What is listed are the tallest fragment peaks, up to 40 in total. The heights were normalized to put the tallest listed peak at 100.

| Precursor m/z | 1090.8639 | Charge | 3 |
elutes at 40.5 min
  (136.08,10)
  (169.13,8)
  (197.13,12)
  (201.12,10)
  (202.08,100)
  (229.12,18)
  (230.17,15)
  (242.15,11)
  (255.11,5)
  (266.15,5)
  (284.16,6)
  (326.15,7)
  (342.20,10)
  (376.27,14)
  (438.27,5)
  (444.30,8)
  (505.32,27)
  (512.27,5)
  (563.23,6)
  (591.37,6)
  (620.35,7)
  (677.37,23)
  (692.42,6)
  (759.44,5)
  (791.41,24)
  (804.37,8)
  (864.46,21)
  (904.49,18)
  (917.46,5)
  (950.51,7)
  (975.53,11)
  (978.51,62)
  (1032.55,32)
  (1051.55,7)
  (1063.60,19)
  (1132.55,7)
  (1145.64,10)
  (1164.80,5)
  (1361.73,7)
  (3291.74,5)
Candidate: DLLSTYEYDGDNSPVIQGSALGALNGDEK(+229.16)
Certainty: very likely, 90%
Modified residues: a TMT 6/10/11-plex tag on K29 | Chemical formula: C138[13C]4H221N34[15N]O53 | Error: -2.4 ppm | Matched intensity: 47% | Cleavages seen: 11 of 28 | Protein match: Elongation factor Tu (tuf, A0A0N0ZV85) | Residues: 156-184 | Measured neutral mass: 3269.570 Da | Residues whose order the peaks leave open: D1-L2, S4-A20
Fragment assignments: y1 (376.27), y2 (505.32), y3 (620.35), y4 (677.37), y5 (791.41), y6 (904.49), y7 (975.53), y8 (1032.55), y9 (1145.64), b2 (229.12), b3 (342.20), b5-H2O (512.27), b7-H2O (804.37), a2 (201.12), internal-ALG (242.15), internal-SPV-H2O (266.15), internal-SPV (284.16), internal-PVIQ (438.27), immonium Y (136.08), tag ion (230.17)

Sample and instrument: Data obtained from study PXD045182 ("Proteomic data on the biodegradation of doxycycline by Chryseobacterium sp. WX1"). Sample source (organism): Chryseobacterium sp. P567. Sample details: strain: WX1; material: cells; time: 24 h; medium: doxycycline degradation medium. Proteins were cut into peptides with trypsin. Spectra from Orbitrap Exploris 480, fragmentation method HCD.